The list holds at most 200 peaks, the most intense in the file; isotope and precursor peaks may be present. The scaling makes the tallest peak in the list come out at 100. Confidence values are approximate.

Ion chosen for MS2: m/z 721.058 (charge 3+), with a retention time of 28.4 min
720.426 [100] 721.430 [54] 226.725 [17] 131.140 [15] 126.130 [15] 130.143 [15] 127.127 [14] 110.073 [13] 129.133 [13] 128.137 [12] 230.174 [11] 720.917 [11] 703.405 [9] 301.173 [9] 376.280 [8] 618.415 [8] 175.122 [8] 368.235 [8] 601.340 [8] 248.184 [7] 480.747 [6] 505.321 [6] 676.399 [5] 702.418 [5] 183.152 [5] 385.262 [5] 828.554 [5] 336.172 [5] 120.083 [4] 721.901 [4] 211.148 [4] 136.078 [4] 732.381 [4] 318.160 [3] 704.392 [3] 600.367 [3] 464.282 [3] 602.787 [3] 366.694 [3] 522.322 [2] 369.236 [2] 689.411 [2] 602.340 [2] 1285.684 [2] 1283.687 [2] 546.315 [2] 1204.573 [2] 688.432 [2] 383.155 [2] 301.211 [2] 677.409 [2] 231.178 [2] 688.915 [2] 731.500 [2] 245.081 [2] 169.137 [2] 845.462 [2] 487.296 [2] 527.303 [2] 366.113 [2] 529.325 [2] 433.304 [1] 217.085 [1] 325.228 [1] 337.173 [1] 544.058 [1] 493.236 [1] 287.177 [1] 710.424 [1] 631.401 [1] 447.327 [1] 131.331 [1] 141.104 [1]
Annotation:
y1	376.280
y2	505.321
y3	618.415
y4	731.500
y5	828.554
b1	301.211
b2	464.282
b3	601.340
b3 2+	301.173
b4	732.381
b4 2+	366.694
b5	845.462
b6 2+	480.747
b8	1204.573
b8 2+	602.787
a4	704.392
immonium H	110.073
immonium Y	136.078
tag ion	230.174
reporter ion	126.130
reporter ion	127.127
reporter ion	128.137
reporter ion	129.133
reporter ion	130.143
reporter ion	131.140
tag ion 13C	231.178
b3 13C	602.340
Peptide candidates:
* (tmt)-AYHMIDEDEPLLEK(tmt)	near certain, 99%
Modifications: a TMT 6/10/11-plex tag on the N-terminus and a TMT 6/10/11-plex tag on K14
Elemental formula: C91[13C]8H155N19[15N]2O30S
Bonds covered: 12 of 13
Measured neutral mass: 2160.152 Da
Order not fixed by the main ion series: E7-D8

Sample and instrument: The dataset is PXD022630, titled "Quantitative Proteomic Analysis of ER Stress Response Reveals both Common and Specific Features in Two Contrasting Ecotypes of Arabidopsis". The biological material was derived from Arabidopsis thaliana. Conditions of this sample: material: whole seedlings. Cleavage enzyme: trypsin. Acquired on Q Exactive with HCD.